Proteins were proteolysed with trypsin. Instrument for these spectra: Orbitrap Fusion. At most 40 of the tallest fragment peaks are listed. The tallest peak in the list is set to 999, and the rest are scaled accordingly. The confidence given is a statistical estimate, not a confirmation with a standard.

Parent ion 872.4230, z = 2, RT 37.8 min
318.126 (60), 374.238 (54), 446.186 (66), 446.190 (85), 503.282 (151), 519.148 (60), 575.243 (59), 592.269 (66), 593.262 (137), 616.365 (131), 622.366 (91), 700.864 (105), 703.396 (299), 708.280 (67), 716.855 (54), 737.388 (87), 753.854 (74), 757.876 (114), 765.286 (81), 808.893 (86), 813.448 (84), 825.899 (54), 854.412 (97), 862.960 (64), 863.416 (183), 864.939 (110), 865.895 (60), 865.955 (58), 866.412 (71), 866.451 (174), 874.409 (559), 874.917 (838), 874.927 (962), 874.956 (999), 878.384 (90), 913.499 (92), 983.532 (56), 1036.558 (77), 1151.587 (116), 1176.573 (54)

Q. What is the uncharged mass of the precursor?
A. 1742.831 Da, found by subtracting 1.00728 from the m/z and multiplying the difference by 2.

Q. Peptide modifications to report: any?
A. The answer is no.

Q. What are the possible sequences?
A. GATTDFDGLYSIEVQK
Estimated probability: 99%

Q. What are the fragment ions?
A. y6 at 703.396, prec-H2O++ at 863.416, y7 at 866.451, y4 at 503.282, b6 at 593.262, y5 at 616.365, y10 at 1151.587, y13++ at 757.876, b9 at 878.384, b5 at 446.190, y9 at 1036.558, b7 at 708.280, int. TTD at 318.126, b6-H2O at 575.243, y3 at 374.238

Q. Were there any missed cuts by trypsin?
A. Missed cleavages: none.

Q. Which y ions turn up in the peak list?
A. y3, y4, y5, y6, y7, y9, y10 and y13.